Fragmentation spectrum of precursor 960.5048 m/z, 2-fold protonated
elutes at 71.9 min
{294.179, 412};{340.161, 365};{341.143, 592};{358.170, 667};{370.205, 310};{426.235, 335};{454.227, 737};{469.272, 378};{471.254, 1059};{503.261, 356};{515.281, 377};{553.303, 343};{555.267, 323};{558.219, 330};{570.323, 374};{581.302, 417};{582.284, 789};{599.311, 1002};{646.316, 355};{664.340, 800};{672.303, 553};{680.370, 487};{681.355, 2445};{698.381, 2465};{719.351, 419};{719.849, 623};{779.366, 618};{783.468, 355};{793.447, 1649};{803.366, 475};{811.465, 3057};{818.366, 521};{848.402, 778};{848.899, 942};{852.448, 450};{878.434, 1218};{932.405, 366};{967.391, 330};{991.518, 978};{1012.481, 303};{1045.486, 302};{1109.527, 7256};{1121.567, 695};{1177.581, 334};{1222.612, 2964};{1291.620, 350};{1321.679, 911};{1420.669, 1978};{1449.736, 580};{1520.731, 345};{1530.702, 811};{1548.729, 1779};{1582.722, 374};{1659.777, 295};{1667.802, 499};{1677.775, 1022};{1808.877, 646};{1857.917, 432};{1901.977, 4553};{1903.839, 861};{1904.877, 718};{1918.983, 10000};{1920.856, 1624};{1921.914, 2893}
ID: QTQIQVLPC(+57.02)GGETTLFK [0.99]
Modifications: carbamidomethylation on C9
Formula: C84H138N22O27S
Monoisotopic mass: 1918.9822 Da
Intensity explained: 41%
Bonds covered: 8 of 16
Measured neutral mass: 1918.995 Da
Annotated peaks: {"294.18": "y2", "852.45": "y8", "1012.48": "y9", "1109.53": "y10", "555.27": "y10^2", "1222.61": "y11", "1321.68": "y12", "1449.74": "y13", "358.17": "b3", "471.25": "b4", "599.31": "b5", "698.38": "b6", "811.47": "b7", "340.16": "b3-18", "341.14": "b3-17", "454.23": "b4-17", "581.30": "b5-18", "582.28": "b5-17", "680.37": "b6-18", "681.36": "b6-17", "793.45": "b7-18", "783.47": "a7", "370.21": "internal QIQ"}

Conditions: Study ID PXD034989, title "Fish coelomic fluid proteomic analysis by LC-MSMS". Cleaved with trypsin. MS/MS acquired on timsTOF Pro.